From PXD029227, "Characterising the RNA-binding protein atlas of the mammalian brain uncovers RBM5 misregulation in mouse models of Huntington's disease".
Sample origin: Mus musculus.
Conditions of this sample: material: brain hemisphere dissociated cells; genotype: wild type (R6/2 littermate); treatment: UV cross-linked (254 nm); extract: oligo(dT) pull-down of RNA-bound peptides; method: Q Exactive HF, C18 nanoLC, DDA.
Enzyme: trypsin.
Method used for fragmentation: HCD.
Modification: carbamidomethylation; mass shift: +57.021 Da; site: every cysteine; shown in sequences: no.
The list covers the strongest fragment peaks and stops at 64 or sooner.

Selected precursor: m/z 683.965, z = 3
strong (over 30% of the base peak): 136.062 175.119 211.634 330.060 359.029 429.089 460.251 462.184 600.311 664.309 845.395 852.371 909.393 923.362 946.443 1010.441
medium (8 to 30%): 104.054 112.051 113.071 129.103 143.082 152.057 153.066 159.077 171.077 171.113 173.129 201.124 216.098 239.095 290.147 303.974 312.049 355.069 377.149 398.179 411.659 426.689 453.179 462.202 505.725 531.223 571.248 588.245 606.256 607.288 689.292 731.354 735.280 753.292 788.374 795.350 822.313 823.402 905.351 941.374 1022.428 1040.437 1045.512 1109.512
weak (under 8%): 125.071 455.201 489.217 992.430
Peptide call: LGGSMSGM(+31.99)STVTGGMGM(+15.99)GLDR
Conf.: low
Close rivals: LGGSM(+31.99)SGMSTVTGGMGM(+15.99)GLDR (low)
Positional isomers that this scan does not fully resolve.
Protein's organism: Mus musculus
Fragment ions for the leading candidate:
664.31  y6
1010.44  y10
909.39  y9
946.44  y10-CH4SO
845.40  y9-CH4SO
600.31  y6-CH4SO
175.12  y1
923.36  b10-H2O
852.37  y8
460.25  y4
753.29  b8
788.37  y8-CH4SO
795.35  y7
104.05  Imm-M
216.10  TGG internal
201.12  TV internal
607.29  y5
159.08  TG internal
731.35  y7-CH4SO
171.11  b2
1109.51  y11
822.31  b9-H2O
290.15  y2
941.37  b10
735.28  b8-H2O
1045.51  y11-CH4SO
505.73  y10²⁺
173.13  TV-CO internal
1022.43  b11-H2O
398.18  y7²⁺
426.69  y8²⁺
1040.44  b11
455.20  y9²⁺
992.43  y10-H2O